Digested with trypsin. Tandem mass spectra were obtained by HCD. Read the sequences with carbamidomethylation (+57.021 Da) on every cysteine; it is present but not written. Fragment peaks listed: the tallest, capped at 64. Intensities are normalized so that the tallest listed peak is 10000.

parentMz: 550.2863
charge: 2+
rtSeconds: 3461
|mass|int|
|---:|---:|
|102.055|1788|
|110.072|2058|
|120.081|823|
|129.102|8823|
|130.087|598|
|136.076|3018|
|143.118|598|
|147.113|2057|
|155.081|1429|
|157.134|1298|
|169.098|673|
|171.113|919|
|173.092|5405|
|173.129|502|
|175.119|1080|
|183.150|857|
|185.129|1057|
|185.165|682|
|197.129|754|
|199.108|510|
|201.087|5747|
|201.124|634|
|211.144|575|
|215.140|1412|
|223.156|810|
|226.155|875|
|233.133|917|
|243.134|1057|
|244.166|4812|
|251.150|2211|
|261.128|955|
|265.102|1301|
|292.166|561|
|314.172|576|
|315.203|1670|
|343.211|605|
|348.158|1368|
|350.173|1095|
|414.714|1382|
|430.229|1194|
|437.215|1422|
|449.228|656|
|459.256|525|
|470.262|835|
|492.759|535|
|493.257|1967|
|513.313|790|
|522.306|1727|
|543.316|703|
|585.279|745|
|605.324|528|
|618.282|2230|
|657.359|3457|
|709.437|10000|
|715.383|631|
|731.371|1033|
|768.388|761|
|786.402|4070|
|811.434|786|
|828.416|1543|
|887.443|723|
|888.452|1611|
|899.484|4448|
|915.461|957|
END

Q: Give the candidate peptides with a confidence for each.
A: AELENLDAPK
P(correct): 99%

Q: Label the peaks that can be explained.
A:
147.113: y1
244.166: y2
315.203: y3
430.229: y4
543.316: y5
657.359: y6
786.402: y7
899.484: y8
201.087: b2
314.172: b3
129.102: y1-H2O
130.087: y1-NH3
226.155: y2-H2O
768.388: y7-H2O
173.092: a2
470.262: internal-LENL
102.055: immonium E

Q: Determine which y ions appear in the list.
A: y1, y2, y3, y4, y5, y6, y7 and y8.